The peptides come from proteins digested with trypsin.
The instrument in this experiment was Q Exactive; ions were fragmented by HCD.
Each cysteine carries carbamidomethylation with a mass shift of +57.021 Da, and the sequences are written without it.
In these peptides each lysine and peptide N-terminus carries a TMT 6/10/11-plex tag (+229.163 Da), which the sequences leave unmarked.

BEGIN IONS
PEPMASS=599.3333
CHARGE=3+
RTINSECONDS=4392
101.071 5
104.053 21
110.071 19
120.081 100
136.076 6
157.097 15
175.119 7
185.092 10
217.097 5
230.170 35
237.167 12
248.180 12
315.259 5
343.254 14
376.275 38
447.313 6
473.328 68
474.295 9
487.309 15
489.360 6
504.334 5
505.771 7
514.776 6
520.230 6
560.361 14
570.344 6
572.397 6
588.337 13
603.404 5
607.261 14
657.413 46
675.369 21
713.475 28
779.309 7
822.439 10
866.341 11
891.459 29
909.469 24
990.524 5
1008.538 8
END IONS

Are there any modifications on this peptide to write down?
No, none to report.

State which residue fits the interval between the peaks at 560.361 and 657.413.
The match is proline (P): gap 97.052, residue mass 97.053.

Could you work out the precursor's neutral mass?
That works out to 1794.978 Da: (m/z − 1.00728) × 3.

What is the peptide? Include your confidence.
IMNSFSVMPSPK (prob. 99%)

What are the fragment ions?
{"104.05": "M immonium", "120.08": "F immonium", "157.10": "internal-PS-CO", "185.09": "internal-PS", "230.17": "cleaved tag", "237.17": "y2^2+", "315.26": "a1", "343.25": "b1", "376.28": "y1", "473.33": "y2", "474.30": "b2", "560.36": "y3", "588.34": "b3", "657.41": "y4", "675.37": "b4", "822.44": "b5", "891.46": "b6-H2O", "909.47": "b6", "990.52": "b7-H2O", "1008.54": "b7"}
Likely co-fragmented peptide: GISLLFASGDSGAGCR [z=3] - y1 175.12, b3 487.31, y5 520.23, y6 607.26, b5 713.48, y8 779.31, y9 866.34